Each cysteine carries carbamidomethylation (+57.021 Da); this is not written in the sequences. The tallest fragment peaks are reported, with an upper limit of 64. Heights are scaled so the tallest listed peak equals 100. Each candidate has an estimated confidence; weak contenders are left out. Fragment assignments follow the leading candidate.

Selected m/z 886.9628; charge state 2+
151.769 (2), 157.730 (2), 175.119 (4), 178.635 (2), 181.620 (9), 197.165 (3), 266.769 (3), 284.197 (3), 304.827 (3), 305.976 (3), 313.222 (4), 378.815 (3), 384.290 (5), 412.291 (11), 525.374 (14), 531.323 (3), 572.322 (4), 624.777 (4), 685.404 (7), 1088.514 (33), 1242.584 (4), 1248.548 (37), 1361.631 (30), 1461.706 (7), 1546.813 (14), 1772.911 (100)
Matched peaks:
* 175.119 = y1 +R
* 531.323 = y4 +LKD
* 1088.514 = y9
* 1248.548 = y10 +C
* 624.777 = y10^2+
* 1361.631 = y11 +I
* 313.222 = b3 +KAI
* 412.291 = b4 +V
* 525.374 = b5 +I
* 685.404 = b6 +C
* 1772.911 = precursor
* 284.197 = internal-AIV
Possible peptides:
- KAIVICPTDEDLKDR [fairly high]
Modifications: only the fixed ones
Calculated monoisotopic mass: 1771.9138 Da
Error: -1.6 ppm
Matched intensity: 80%
Bond coverage: 6 of 14
Protein: Heterogeneous nuclear ribonucleoprotein U-like protein 1 (HNRNPUL1, Q9BUJ2)
Protein's organism: Homo sapiens
Precursor neutral mass: 1771.911 Da

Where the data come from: The sample analysed here came from Homo sapiens. Sample conditions: strain: HTR-8/SVneo; material: cell lysate; treatment: anti-HA immunoprecipitation; extract: anti-HA immunoprecipitate, in-gel tryptic digest. The proteins underwent trypsin digestion. The instrument in this experiment was Orbitrap Eclipse. Multiply charged fragments may be listed at their singly charged m/z, since the data were charge-deconvoluted.